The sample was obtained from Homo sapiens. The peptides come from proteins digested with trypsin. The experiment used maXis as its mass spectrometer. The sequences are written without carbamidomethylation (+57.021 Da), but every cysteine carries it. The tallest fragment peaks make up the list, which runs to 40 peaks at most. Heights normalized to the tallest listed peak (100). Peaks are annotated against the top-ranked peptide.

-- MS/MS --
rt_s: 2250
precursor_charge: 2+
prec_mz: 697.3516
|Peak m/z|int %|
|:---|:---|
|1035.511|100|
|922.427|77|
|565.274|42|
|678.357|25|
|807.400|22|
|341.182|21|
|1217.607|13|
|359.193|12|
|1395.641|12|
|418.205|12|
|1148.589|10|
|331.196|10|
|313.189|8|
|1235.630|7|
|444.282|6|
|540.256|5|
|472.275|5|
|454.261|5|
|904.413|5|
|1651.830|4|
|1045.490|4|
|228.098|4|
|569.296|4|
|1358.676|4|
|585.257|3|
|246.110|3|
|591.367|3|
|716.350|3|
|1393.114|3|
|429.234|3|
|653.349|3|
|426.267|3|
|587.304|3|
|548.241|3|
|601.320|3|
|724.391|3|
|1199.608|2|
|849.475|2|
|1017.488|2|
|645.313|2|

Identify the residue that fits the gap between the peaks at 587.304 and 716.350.
Spacing 129.046 -> glutamate (E), residue mass 129.043.

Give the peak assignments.
418.205: y3 +QDR
565.274: y4 +F
678.357: y5 +L
807.400: y6 +E
922.427: y7 +D
1035.511: y8 +I
1148.589: y9 +I
1235.630: y10 +S
246.110: b3 +ASS
359.193: b4 +I
472.275: b5 +I
587.304: b6 +D
716.350: b7 +E
548.241: y4-NH3
904.413: y7-H2O
1217.607: y10-H2O
228.098: b3-H2O
341.182: b4-H2O
569.296: b6-H2O
331.196: a4
444.282: a5
429.234: int SIID

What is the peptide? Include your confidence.
ASSIIDELFQDR, 0.99

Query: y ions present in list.
y3, y4, y5, y6, y7, y8, y9 and y10.

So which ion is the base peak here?
The ion observed at m/z 1035.511 is y8. It represents the last 8 residues (IDELFQDR), charge 1+.

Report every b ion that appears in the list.
b3, b4, b5, b6 and b7.